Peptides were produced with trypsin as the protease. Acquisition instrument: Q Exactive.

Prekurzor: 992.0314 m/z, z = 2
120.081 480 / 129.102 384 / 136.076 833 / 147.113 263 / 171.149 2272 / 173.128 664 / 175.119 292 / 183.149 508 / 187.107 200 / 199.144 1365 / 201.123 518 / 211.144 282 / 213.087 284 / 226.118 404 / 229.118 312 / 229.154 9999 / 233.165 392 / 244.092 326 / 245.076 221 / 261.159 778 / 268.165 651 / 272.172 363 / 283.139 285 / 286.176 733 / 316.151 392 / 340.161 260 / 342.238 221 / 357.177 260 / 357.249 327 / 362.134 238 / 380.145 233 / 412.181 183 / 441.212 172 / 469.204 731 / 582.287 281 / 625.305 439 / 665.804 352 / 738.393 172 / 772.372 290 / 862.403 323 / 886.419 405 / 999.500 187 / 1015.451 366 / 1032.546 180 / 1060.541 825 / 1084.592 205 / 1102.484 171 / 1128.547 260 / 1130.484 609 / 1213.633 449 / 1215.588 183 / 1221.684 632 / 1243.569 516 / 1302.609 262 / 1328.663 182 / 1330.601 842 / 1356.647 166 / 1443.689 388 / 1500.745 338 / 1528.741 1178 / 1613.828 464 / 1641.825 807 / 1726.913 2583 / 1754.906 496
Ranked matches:
1. VVSLDENFRPQNELIPL	0.90
Modifications: none | Elemental formula: C89H143N23O28 | Precursor mass error: +0.5 ppm | Intensity explained: 68% | Bond coverage: 6 of 16 | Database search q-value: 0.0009 | Measured neutral mass: 1982.048 Da | Cleavage: one end was not made by the enzyme | Residues the ladder does not order: L4-R9, P10-E13, P16-L17
Annotated peaks:
120.081 480 (immonium F) / 129.102 384 (?) / 136.076 833 (?) / 147.113 263 (?) / 171.149 2272 (a2) / 173.128 664 (int SL-CO) / 175.119 292 (?) / 183.149 508 (?) / 187.107 200 (int VS) / 199.144 1365 (b2) / 201.123 518 (int SL) / 211.144 282 (y2-H2O) / 213.087 284 (?) / 226.118 404 (int PQ) / 229.118 312 (int LD) / 229.154 9999 (y2) / 233.165 392 (?) / 244.092 326 (int EN) / 245.076 221 (int DE) / 261.159 778 (?) / 268.165 651 (b3-H2O) / 272.172 363 (?) / 283.139 285 (?) / 286.176 733 (b3) / 316.151 392 (int SLD) / 340.161 260 (int PQN) / 342.238 221 (y3) / 357.177 260 (int NEL) / 357.249 327 (?) / 362.134 238 (?) / 380.145 233 (?) / 412.181 183 (?) / 441.212 172 (?) / 469.204 731 (int PQNE) / 582.287 281 (int PQNEL) / 625.305 439 (?) / 665.804 352 (?) / 738.393 172 (?) / 772.372 290 (?) / 862.403 323 (?) / 886.419 405 (?) / 999.500 187 (?) / 1015.451 366 (?) / 1032.546 180 (a9) / 1060.541 825 (b9) / 1084.592 205 (?) / 1102.484 171 (?) / 1128.547 260 (?) / 1130.484 609 (?) / 1213.633 449 (?) / 1215.588 183 (?) / 1221.684 632 (?) / 1243.569 516 (?) / 1302.609 262 (?) / 1328.663 182 (?) / 1330.601 842 (?) / 1356.647 166 (?) / 1443.689 388 (?) / 1500.745 338 (a13) / 1528.741 1178 (b13) / 1613.828 464 (a14) / 1641.825 807 (b14) / 1726.913 2583 (a15) / 1754.906 496 (b15)